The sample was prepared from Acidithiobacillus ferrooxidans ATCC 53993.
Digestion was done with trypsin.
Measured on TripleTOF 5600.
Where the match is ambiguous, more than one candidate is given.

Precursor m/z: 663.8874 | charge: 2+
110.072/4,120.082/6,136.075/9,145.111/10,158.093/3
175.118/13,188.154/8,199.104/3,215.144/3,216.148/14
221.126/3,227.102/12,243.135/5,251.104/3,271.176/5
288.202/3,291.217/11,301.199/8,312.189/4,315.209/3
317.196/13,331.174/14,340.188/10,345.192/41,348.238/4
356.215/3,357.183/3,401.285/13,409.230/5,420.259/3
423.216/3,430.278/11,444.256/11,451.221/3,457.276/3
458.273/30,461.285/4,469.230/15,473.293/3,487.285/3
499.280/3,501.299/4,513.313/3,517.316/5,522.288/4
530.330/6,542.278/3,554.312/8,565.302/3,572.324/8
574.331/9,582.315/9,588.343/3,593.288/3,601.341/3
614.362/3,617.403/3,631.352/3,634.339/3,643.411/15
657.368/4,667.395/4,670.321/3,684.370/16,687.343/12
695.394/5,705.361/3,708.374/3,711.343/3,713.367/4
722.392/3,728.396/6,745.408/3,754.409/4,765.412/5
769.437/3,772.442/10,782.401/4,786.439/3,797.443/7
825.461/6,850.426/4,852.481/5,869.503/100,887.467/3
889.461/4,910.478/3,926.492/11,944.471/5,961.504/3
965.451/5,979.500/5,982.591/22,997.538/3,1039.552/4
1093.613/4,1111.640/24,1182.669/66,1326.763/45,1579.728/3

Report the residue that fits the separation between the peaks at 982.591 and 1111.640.
Observed difference: 129.049. Matching residue: glutamate (E). Residue mass: 129.043.

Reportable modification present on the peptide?
Yes, it has an iTRAQ 4-plex tag on the N-terminus.

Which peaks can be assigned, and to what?
175.118 y1 | 288.202 y2 | 401.285 y3 | 530.330 y4 | 643.411 y5 | 772.442 y6 | 869.503 y7 | 982.591 y8 | 1111.640 y9 | 216.148 b1 | 345.192 b2 | 458.273 b3 | 684.370 b5 | 797.443 b6 | 926.492 b7 | 158.093 y1-17 | 271.176 y2-17 | 513.313 y4-17 | 852.481 y7-17 | 1093.613 y9-18 | 188.154 a1 | 317.196 a2 | 430.278 a3 | 1326.763 precursor | 227.102 int PE | 243.135 int EL | 340.188 int ELP | 356.215 int IEL | 469.230 int ELPE | 582.315 int PEIEL | 695.394 int PEIELL | 145.111 tag ion

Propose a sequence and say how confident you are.
(itraq4)-AELPEIELLR, probability 99%

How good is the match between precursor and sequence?
The error is -5.6 ppm, given a calculated m/z of 663.8911.

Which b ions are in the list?
b1, b2, b3, b5, b6 and b7.

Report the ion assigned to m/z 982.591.
mz=982.591; ion=y8; description=the last 8 residues (LPEIELLR), charge 1+